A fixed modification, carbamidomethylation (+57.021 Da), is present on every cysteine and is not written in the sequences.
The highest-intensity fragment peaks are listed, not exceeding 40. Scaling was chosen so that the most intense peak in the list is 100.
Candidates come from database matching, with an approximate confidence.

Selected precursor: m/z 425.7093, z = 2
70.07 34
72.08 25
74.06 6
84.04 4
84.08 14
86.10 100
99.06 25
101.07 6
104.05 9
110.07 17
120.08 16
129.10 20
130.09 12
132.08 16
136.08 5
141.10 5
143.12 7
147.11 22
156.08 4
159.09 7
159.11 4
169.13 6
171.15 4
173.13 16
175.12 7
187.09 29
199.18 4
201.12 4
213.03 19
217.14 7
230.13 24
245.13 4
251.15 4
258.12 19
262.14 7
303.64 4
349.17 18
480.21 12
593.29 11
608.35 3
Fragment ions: y1+ (147.11) | y2+ (262.14) | y3+ (349.17) | y4+ (480.21) | y5+ (593.29) | b2+ (258.12) | y1-H2O+ (129.10) | y1-NH3+ (130.09) | a2+ (230.13) | LM-CO internal (217.14) | LM internal (245.13) | imm K-NH3 (84.08) | imm L/I (86.10) | imm M (104.05) | imm W (159.09)
Proposed sequence: AWLMSDK
How sure: very strong
Other contenders: none close
Elemental formula: C38H59N9O11S
Mass error: -1.7 ppm
Share of listed intensity explained: 51%
Backbone bonds with an ion: 5 of 6
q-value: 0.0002
Observed mass: 849.404 Da

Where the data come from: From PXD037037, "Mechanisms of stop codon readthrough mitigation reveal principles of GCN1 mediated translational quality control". The study covers Caenorhabditis elegans and Homo sapiens. Protein digestion was performed with trypsin. Instrument: Q Exactive HF (fragmentation by HCD).